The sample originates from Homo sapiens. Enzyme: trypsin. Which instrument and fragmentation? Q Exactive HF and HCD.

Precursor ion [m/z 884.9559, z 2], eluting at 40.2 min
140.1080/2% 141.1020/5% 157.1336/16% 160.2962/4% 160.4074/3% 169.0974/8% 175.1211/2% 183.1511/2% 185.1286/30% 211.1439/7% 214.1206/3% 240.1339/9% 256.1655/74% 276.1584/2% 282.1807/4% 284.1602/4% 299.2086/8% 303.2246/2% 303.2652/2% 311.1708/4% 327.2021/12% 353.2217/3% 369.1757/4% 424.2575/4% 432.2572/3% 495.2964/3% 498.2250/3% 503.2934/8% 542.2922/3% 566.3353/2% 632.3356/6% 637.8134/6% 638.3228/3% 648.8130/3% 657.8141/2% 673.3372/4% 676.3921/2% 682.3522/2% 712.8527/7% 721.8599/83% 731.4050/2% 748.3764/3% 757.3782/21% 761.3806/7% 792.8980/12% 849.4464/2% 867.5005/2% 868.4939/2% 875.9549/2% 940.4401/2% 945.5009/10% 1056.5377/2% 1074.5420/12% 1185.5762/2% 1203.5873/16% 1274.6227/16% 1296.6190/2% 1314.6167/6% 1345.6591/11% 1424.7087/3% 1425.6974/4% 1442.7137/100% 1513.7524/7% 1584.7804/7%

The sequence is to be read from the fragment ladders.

Charge 2+ and m/z 884.9559 put the neutral mass of the precursor at 1767.897 Da.

y ladder as read from the C-terminus, with water plus a proton (19.018) as the base:
y2 276.1584: +257.1406 = a gap that fits E + K, or R + T (order open)
y3 432.2572: +156.0988 = R
y4 503.2934: +71.0362 = A
y5 632.3356: +129.0422 = E
y6 761.3806: +129.0450 = E
y ion 945.5009: +184.1203 = a gap that fits A + L/I (order open)
y ion 1074.5420: +129.0411 = E
y ion 1203.5873: +129.0453 = E
y ion 1274.6227: +71.0354 = A
y ion 1345.6591: +71.0364 = A
y ion 1442.7137: +97.0546 = P
y ion 1513.7524: +71.0387 = A
y ion 1584.7804: +71.0280 = A
Last y ion to MH+: 184.12 = a gap that fits A + L/I (order open)

b-ion series, N-terminus onward, starting at 1.007 (a proton):
b2 185.1286: +184.1213 = a gap that fits A + L/I (order open)
b3 256.1655: +71.0369 = A
b4 327.2021: +71.0366 = A
b5 424.2575: +97.0554 = P
b6 495.2964: +71.0389 = A
b7 566.3353: +71.0389 = A

These steps get as far as <gap 184.1213>AAPAAEE<gap 184.1203>EEAR<gap 257.1406>, leaving the gaps open.

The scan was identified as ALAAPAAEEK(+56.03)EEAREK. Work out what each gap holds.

184.1213 Da is AL, whose residues add up to 184.121.
184.1203 Da is K(+56.03), whose residues add up to 184.121.
257.1406 Da is EK, whose residues add up to 257.138.
Whole peptide: calculated 1767.900 Da, measured 1767.897.

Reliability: good, 90%
What each peak is: 1442.71 (y12), 721.86 (y12++), 256.17 (b3), 185.13 (b2), 757.38 (y13++), 1274.62 (y10), 157.13 (a2), 1203.59 (y9), 792.90 (y14++), 327.20 (b4), 1074.54 (y8), 1345.66 (y11), 945.50 (y7), 240.13 (internal AAP), 299.21 (a4), 503.29 (y4), 169.10 (internal AP), 761.38 (y6), 1513.75 (y13), 1584.78 (y14), 712.85 (y12-H2O++), 632.34 (y5), 637.81 (y10++), 141.10 (internal AP-CO), 673.34 (y11++), 1425.70 (y12-NH3), 311.17 (internal AAPA), 424.26 (b5), 369.18 (internal PAAE), 432.26 (y3), 1424.71 (y12-H2O), 353.22 (internal LAAP), 495.30 (b6), 748.38 (y13-H2O++), 1185.58 (y9-H2O), 849.45 (y15++), 1056.54 (y8-H2O), 566.34 (b7), 875.95 (precursor-H2O++), 276.16 (y2)